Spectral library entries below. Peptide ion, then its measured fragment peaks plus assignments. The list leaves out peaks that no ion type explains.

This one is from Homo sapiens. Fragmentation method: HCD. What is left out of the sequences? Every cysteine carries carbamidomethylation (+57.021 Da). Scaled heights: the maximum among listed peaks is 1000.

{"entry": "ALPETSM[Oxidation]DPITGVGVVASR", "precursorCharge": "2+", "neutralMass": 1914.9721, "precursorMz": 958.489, "mass_to_charge": [1055.618,588.344,677.241,744.440,845.477,227.101,432.255,866.434,328.148,333.188,199.107,310.138,1170.640,857.429,262.149,451.150,175.119,687.413,531.324,158.092,157.133], "relInt": [1000,425,365,280,276,237,215,199,182,175,133,122,103,83,50,50,39,38,31,24,23], "ann": ["y11","y6","PETSM[Oxidation]D internal","y8","y9","PE internal","y4","y17^2","PET internal","y3","PE-CO internal","PET-H2O internal","y12","y17-H2O^2","y2","TSM[Oxidation]D internal","y1","y7","y5","y1-NH3","a2"]}
Confidence: secure